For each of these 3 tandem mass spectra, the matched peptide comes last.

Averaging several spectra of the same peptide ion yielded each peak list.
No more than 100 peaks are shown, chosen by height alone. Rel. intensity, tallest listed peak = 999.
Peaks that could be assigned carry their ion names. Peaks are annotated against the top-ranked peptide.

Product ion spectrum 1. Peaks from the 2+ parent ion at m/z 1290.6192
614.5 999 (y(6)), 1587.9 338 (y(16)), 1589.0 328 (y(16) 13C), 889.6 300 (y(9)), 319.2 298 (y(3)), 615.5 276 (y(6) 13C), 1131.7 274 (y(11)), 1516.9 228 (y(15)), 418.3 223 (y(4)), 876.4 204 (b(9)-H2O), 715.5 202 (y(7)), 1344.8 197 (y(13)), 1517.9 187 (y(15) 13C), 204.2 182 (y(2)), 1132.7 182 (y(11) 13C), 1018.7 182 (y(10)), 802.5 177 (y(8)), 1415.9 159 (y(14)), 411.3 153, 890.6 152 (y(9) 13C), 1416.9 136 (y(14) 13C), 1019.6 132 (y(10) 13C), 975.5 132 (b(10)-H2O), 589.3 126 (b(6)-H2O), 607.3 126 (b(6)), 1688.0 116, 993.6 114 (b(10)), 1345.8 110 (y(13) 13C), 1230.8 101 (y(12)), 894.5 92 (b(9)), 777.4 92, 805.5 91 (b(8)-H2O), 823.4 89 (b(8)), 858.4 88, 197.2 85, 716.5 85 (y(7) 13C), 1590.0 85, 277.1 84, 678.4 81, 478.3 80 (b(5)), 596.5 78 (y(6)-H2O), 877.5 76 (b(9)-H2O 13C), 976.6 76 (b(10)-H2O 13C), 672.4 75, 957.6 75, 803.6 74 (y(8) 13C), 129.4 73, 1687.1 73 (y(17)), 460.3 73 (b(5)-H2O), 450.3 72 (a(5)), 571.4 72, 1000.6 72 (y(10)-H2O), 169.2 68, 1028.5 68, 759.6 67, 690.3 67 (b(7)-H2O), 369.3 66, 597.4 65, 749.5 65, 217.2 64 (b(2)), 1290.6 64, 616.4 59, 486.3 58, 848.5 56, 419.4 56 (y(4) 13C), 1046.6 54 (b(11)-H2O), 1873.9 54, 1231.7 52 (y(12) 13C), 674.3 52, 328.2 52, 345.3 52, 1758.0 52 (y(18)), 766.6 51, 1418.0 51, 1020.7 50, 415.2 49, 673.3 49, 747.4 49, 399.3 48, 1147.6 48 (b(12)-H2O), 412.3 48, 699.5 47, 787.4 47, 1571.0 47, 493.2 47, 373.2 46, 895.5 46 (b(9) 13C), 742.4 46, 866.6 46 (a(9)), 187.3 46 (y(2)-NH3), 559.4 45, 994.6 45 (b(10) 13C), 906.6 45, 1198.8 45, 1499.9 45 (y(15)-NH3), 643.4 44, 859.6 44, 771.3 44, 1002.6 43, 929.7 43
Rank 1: SEGGFETDAVATANVLESSTPVVDGK (near certain)
Formula: C109H174N28O44

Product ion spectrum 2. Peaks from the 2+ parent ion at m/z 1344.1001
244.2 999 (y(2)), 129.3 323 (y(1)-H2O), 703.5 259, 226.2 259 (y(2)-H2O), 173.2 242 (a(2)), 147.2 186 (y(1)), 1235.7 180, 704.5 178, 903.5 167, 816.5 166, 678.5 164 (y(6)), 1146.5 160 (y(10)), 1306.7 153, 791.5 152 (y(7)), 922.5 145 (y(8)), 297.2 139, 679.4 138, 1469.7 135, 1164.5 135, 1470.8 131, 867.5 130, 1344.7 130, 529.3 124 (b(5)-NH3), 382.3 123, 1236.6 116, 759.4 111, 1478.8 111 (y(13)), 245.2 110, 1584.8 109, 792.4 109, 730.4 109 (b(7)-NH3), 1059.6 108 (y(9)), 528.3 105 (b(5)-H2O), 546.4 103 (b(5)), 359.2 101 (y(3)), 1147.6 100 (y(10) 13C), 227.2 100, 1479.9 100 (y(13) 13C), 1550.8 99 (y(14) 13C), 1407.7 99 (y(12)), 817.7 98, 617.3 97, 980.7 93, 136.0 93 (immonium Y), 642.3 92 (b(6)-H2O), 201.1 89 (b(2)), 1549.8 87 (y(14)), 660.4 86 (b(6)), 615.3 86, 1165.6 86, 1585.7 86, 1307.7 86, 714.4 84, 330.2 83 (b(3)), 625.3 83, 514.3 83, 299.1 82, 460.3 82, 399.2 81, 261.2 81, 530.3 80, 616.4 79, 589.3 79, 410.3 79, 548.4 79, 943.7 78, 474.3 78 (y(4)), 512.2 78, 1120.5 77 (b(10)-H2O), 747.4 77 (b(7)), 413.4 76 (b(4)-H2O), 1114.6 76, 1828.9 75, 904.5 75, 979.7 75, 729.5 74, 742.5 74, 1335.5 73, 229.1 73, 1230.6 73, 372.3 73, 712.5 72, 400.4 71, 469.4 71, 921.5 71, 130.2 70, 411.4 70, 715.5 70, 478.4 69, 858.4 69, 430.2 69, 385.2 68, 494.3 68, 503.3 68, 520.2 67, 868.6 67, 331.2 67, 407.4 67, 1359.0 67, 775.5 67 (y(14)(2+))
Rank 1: SIETDNSLDYAANFSHMLGFDDPK (near certain)
Formula: C117H171N29O42S

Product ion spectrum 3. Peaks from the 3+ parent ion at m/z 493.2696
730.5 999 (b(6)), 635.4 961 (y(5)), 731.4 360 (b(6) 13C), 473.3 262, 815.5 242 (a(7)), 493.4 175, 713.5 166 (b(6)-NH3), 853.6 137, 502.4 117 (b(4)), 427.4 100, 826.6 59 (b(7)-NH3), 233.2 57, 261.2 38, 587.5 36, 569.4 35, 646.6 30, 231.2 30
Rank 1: RMLTNNIYPSIR (very likely)
Formula: C64H108N20O18S

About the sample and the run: Sample source (organism): Zea mays. Note that fragmentation was by HCD. Expect fragment mass errors of up to 0.5 m/z.